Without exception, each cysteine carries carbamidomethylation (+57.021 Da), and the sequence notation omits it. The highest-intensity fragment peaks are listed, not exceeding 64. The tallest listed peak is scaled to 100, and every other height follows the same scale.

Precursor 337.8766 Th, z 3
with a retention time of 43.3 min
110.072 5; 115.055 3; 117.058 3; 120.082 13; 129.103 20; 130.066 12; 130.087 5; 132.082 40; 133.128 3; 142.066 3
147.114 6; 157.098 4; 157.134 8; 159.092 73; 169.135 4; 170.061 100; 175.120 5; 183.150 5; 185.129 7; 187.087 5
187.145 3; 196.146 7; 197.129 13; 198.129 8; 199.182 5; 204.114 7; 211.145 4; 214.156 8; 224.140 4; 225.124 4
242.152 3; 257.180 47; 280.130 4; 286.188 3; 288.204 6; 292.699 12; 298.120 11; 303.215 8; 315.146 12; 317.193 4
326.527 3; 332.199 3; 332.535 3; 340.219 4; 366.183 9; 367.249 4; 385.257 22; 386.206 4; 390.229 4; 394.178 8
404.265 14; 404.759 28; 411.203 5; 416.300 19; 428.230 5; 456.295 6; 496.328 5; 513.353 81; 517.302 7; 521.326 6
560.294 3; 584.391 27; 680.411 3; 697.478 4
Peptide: WQLAPLRK, probability 99%
PTMs: none | Elemental formula: C48H78N14O10 | Calculated monoisotopic mass: 1010.6025 Da | Error: +5.4 ppm | Share of listed intensity explained: 54% | Organism: Homo sapiens
Fragment ions:
* 147.114 = y1 +K
* 303.215 = y2 +R
* 416.300 = y3 +L
* 513.353 = y4 +P
* 257.180 = y4^2
* 584.391 = y5 +A
* 292.699 = y5^2
* 697.478 = y6 +L
* 315.146 = b2 +WQ
* 428.230 = b3 +L
* 129.103 = y1-H2O
* 130.087 = y1-NH3
* 286.188 = y2-NH3
* 496.328 = y4-NH3
* 404.759 = y7-NH3^2
* 298.120 = b2-NH3
* 411.203 = b3-NH3
* 332.199 = parent-NH3^3
* 157.134 = int. LA-CO
* 183.150 = int. PL-CO
* 185.129 = int. LA
* 211.145 = int. PL
* 214.156 = int. QL-CO
* 242.152 = int. QL
* 367.249 = int. PLR
* 159.092 = W immonium
* 332.535 = parent-NH3^3 isotope

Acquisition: The biological source of the sample is Homo sapiens. Sample details: extract: whole proteome; method: triplex SILAC (light/medium/heavy), basic reversed-phase fractionation, Q Exactive; silac mix: light DMSO, medium lenalidomide 1 uM, heavy lenalidomide 10 uM; fraction: 15. The enzyme used for digestion was trypsin. Fragmented by HCD.